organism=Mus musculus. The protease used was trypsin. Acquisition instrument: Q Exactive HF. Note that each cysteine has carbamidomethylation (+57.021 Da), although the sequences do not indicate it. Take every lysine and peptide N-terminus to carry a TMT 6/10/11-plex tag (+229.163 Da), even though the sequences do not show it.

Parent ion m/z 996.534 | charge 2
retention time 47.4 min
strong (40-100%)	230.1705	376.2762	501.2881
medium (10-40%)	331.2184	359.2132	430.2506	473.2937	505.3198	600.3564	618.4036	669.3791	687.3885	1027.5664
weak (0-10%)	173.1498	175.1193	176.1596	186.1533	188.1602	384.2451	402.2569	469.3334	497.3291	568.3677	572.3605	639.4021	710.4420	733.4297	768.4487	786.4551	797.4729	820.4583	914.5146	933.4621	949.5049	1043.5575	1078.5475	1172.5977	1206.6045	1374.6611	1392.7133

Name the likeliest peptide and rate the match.
EAAVSVQEESDLEK, secure, 99%

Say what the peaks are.
m/z 230.1705: cleaved tag
m/z 501.2881: b3
m/z 376.2762: y1
m/z 430.2506: b2
m/z 359.2132: b1
m/z 600.3564: b4
m/z 618.4036: y3
m/z 687.3885: b5
m/z 505.3198: y2
m/z 331.2184: a1
m/z 473.2937: a3
m/z 669.3791: b5-H2O
m/z 402.2569: a2
m/z 1392.7133: y10
m/z 768.4487: b6-H2O
m/z 572.3605: a4
m/z 820.4583: y5
m/z 949.5049: y6
m/z 733.4297: y4
m/z 914.5146: b7
m/z 1374.6611: b11
m/z 1078.5475: y7
m/z 1206.6045: y8
m/z 1043.5575: b8
m/z 786.4551: b6
m/z 1172.5977: b9
Probably co-isolated: PGLAAASPAPPEAQEK [z=2] - b2 384.2451, b3 497.3291, b4 568.3677, b5 639.4021, b6 710.4420, b7 797.4729, y7 1027.5664